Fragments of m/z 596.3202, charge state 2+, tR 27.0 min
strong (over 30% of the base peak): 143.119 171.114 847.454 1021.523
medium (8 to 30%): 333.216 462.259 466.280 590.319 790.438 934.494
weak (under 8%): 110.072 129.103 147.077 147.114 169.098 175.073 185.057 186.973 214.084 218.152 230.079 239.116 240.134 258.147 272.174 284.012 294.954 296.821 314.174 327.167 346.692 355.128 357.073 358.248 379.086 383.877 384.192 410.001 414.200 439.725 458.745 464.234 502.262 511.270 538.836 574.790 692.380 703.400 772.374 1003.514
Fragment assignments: 147.114: y1 +K | 333.216: y3 +SV | 462.259: y4 +E | 590.319: y5 +Q | 703.400: y6 +I | 790.438: y7 +S | 847.454: y8 +G | 934.494: y9 +S | 1021.523: y10 +S | 511.270: y10^2 | 171.114: b2 +AV | 258.147: b3 +S | 129.103: y1-18 | 458.745: y9-18^2 | 1003.514: y10-18 | 502.262: y10-18^2 | 240.134: b3-18 | 327.167: b4-18 | 384.192: b5-18 | 143.119: a2 | 147.077: int. SS-28 | 175.073: int. SS
What it could be:
* AVSSGSIQESVK | confident
Mods: none | Formula: C49H86N14O20 | Precursor mass error: +9.7 ppm | Taxon: Homo sapiens | Measured neutral mass: 1190.626 Da

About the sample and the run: Material from Homo sapiens was analysed. Method used for fragmentation: HCD.